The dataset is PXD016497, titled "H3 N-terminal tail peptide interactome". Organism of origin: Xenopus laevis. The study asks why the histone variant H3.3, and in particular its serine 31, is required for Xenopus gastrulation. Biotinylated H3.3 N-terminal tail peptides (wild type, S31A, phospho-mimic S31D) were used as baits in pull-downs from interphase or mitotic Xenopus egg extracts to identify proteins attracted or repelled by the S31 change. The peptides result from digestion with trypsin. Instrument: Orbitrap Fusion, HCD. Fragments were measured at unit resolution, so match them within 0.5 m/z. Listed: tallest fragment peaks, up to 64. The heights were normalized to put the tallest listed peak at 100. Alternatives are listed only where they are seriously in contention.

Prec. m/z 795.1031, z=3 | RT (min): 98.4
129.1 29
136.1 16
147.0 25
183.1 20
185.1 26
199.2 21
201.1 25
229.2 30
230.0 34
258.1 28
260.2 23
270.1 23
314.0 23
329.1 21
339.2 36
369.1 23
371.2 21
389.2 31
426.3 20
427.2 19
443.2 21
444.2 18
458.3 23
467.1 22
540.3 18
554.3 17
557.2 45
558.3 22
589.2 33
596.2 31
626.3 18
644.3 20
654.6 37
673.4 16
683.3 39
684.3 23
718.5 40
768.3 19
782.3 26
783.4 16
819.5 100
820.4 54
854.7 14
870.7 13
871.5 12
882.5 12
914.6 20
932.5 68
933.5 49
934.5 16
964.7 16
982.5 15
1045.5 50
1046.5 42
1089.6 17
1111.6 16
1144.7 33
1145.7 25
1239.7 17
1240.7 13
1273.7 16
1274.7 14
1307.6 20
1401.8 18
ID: LDTQVSPLQQEVLLTETVELK
Est. probability: 99%
Modified residues: none
Chemical formula: C105H179N25O37
Error: -0.8 ppm
Cleavages seen: 15 of 20
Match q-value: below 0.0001
Assigned peaks: y7 819.5; y8 932.5; y7 13C 820.4; y9 1045.5; y8 13C 933.5; b5 557.2; y9 13C 1046.5; y6 718.5; y10 1144.7; y5 589.2; y3 389.2; b2 229.2; y1-18 129.1; a2 201.1; y1 147.0; y10 13C 1145.7; b4 458.3; y2 260.2; b5 13C 558.3; y3-18 or b7^2 371.2; b6 644.3; y12 1401.8; b6-18 626.3; b5-17 540.3; b11 1239.7; y11 1273.7; b9 982.5; y11 13C 1274.7; b11 13C 1240.7; y15^2 870.7